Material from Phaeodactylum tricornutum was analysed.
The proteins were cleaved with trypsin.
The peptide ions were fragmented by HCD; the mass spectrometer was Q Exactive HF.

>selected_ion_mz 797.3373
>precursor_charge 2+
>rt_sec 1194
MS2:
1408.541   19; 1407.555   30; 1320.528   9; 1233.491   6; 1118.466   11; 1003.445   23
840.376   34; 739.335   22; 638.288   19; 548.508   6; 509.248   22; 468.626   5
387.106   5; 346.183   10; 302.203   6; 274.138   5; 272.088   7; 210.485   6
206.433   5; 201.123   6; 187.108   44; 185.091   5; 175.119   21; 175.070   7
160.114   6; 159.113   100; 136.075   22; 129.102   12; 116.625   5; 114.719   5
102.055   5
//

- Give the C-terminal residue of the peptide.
  R, that is, arginine.

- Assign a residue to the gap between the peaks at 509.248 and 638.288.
  It works out to 129.040, which fits glutamate (E) (residue mass 129.043).

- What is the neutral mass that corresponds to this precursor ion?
  1592.660 Da, where the mass equals 2 times (m/z − 1.00728).

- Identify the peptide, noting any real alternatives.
  SVSSDDYTTEYGNR (almost certain, 99%)

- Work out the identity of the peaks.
  102.055,imm. E
136.075,imm. Y
159.113,a2
160.114,a2 isotope
175.070,internal-SS
175.119,y1
187.108,b2
274.138,b3
346.183,y3
509.248,y4
638.288,y5
739.335,y6
840.376,y7
1003.445,y8
1118.466,y9
1233.491,y10
1320.528,y11
1407.555,y12

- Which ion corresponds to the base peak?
  m/z 159.113 is due to a2, that is, the first 2 residues (SV), charge 1+, minus CO.